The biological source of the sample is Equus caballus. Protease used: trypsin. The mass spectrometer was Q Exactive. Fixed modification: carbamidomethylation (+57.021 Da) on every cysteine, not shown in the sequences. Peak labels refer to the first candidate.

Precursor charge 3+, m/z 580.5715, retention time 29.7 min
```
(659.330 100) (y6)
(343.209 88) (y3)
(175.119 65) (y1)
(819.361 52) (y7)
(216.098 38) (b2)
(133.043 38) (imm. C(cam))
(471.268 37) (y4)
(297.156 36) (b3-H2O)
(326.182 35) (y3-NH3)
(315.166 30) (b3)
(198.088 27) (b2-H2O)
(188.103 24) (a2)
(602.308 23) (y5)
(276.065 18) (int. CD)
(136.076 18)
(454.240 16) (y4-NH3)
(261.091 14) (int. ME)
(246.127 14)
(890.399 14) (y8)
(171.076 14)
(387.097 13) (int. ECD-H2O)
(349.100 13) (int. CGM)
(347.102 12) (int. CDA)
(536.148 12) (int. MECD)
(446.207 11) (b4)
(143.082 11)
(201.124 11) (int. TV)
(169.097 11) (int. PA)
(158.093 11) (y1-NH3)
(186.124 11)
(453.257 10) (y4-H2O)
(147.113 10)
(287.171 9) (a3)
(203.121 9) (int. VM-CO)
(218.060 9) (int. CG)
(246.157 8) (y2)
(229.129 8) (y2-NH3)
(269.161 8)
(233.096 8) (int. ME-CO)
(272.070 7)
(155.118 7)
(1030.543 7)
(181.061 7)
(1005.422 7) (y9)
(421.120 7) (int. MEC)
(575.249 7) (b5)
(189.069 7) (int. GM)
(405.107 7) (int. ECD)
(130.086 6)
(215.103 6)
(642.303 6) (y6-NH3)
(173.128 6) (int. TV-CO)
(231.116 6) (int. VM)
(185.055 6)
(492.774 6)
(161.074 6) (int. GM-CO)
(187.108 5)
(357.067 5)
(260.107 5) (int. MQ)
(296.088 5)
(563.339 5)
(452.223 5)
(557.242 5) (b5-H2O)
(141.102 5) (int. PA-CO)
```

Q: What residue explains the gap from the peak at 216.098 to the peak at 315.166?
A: The step is 99.068; valine (V) has residue mass 99.068 and matches it.

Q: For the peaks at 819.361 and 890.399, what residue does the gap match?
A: Peak-to-peak difference 71.038; matches alanine (A), residue mass 71.037.

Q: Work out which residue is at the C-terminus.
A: R = arginine.

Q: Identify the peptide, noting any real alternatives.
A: {"NTVMECDACGMQPAR": "99%"}

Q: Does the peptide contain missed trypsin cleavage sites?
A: None were missed.

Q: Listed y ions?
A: y1, y2, y3, y4, y5, y6, y7, y8 and y9.